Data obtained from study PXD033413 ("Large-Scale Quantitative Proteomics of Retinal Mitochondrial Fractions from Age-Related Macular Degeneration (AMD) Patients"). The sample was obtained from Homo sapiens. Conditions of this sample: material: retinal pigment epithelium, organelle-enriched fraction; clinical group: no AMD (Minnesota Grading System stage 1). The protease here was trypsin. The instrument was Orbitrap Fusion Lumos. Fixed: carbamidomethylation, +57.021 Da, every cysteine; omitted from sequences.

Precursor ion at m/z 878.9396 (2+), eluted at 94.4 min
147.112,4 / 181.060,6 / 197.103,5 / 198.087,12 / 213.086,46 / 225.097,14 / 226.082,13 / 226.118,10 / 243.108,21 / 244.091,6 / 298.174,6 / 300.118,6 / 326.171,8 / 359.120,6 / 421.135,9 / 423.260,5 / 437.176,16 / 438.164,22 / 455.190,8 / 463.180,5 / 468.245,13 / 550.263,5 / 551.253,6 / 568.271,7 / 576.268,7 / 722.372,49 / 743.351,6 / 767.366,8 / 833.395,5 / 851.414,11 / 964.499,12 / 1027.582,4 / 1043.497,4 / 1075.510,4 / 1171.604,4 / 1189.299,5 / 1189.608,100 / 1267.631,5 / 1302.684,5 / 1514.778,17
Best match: QNPDIPQLEPSDYLK (firm, 99%)
Molecular formula: C78H121N19O27
Cleavages seen: 8 of 14
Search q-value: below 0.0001
Protein: Peroxisomal bifunctional enzyme (EHHADH, Q08426)
Residues: 685-699
Protein's organism: Homo sapiens
Precursor neutral mass: 1755.865 Da
Order not fixed by the main ion series: Q1-N2, P3-D4, P6-Q7, P10-D12, Y13-L14
Matched peaks: 1189.608 (y10+), 722.372 (y6+), 213.086 (internal PD), 438.164 (b4-NH3+), 243.108 (b2+), 1514.778 (y13+), 437.176 (b4-H2O+), 225.097 (b2-H2O+), 468.245 (internal PQLE), 226.082 (b2-NH3+), 964.499 (y8+), 851.414 (y7+), 226.118 (internal PQ), 455.190 (b4+), 326.171 (internal PDI), 576.268 (internal PSDYL), 568.271 (b5+), 300.118 (internal PSD), 1302.684 (y11+), 550.263 (b5-H2O+), 463.180 (internal PSDY), 423.260 (y3+), 833.395 (y7-H2O+), 147.112 (y1+), 1171.604 (y10-H2O+)